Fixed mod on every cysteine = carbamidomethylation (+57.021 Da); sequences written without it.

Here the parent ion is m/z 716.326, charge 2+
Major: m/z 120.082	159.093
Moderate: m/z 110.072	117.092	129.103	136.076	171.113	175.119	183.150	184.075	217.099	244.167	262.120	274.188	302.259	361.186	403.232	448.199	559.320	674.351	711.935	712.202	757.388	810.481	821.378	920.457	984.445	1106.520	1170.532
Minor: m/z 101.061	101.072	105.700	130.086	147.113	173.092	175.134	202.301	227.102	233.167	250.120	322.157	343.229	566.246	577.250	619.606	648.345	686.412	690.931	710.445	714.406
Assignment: FNWYM(ox)DGVEVR
Est. probability: 0.99
Also possible: none
Modifications: oxidation on M5; Elemental formula: C65H90N16O19S; Theoretical neutral mass: 1430.6289 Da; Matched intensity: 53%; Bonds covered: 8 of 10; Precursor neutral mass: 1430.637 Da
Matched peaks: y1 = 175.119 | y2 = 274.188 | y3 = 403.232 | y5 = 559.320 | y6 = 674.351 | y7 = 821.378 | y8 = 984.445 | y9 = 1170.532 | b2 = 262.120 | b3 = 448.199 | y7-CH4SO = 757.388 | y9-NH3++ = 577.250 | imm F = 120.082 | imm Y = 136.076 | imm W = 159.093

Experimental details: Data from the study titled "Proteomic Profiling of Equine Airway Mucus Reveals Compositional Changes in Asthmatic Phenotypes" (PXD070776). The sample derives from Equus caballus. Sample conditions: material: airway mucus from bronchoalveolar lavage fluid; extract: Alcian Blue precipitated mucus pellet, FASP tryptic digest. Protease: trypsin. Run on Q Exactive HF, fragmented with HCD.